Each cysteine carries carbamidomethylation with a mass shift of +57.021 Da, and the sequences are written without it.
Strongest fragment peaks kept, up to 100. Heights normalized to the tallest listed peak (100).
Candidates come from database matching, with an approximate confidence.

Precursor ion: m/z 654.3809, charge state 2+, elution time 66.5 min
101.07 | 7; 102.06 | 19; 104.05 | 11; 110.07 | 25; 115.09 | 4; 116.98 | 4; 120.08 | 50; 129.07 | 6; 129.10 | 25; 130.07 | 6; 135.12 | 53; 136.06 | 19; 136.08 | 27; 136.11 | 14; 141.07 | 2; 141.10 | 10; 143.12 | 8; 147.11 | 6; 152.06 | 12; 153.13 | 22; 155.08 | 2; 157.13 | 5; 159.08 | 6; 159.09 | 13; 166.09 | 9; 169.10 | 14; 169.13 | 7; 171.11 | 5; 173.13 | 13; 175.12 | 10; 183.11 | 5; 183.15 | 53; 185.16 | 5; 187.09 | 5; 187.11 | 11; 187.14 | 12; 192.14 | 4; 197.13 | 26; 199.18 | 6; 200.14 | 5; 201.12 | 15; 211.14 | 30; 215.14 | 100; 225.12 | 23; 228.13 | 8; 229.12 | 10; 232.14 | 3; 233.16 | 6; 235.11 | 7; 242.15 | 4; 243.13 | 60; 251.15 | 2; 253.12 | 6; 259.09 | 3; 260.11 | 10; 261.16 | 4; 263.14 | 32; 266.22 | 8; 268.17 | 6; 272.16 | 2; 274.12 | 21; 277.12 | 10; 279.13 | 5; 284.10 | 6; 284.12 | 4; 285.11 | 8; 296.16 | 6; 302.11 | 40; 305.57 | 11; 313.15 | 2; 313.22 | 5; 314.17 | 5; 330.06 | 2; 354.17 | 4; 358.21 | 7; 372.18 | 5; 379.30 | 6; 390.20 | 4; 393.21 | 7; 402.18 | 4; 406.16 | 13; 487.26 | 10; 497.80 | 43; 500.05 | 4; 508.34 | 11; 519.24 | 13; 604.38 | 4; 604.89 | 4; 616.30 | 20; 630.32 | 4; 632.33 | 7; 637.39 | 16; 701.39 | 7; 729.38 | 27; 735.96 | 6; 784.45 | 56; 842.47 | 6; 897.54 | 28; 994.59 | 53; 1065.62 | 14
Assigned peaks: y1+ +K(+6.02) at 153.13 | y2+ +I at 266.22 | y3+ +L at 379.30 | y4+ +E at 508.34 | y5+ +E at 637.39 | y6+ +F at 784.45 | y7+ +L at 897.54 | y8+ +P at 994.59 | y8++ at 497.80 | y9+ +A at 1065.62 | b2+ +EL at 243.13 | b3+ +A at 314.17 | y1-H2O+ at 135.12 | y1-NH3+ at 136.11 | b2-H2O+ at 225.12 | b3-H2O+ at 296.16 | b4-H2O+ at 393.21 | a1+ at 102.06 | a2+ at 215.14 | internal-EEL-H2O at 354.17 | internal-PLF at 358.21 | internal-EEL at 372.18 | internal-LFE at 390.20 | internal-FEE at 406.16 | internal-PLFE at 487.26 | internal-LFEE at 519.24 | internal-PLFEE at 616.30 | internal-PLFEEL at 729.38 | immonium F at 120.08
Candidates:
1) ELAPLFEELIK(+6.02) (0.99)
Molecular formula: C56[13C]6H100N12O18
Monoisotopic mass: 1306.7480 Da
Precursor error: -0.6 ppm
Intensity explained: 50%
Cleavages seen: 9 of 10
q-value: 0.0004
Source protein: Ragulator complex protein LAMTOR3 (Lamtor3, O88653)
Organism: Mus musculus
Order taken from the database: E1-L2

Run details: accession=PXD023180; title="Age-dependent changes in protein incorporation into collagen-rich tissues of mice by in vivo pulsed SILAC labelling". In terms of species, the sample is from Mus musculus. Experimental condition: treatment: pulsed SILAC heavy lysine diet. Digested with trypsin. Precursors were fragmented using HCD.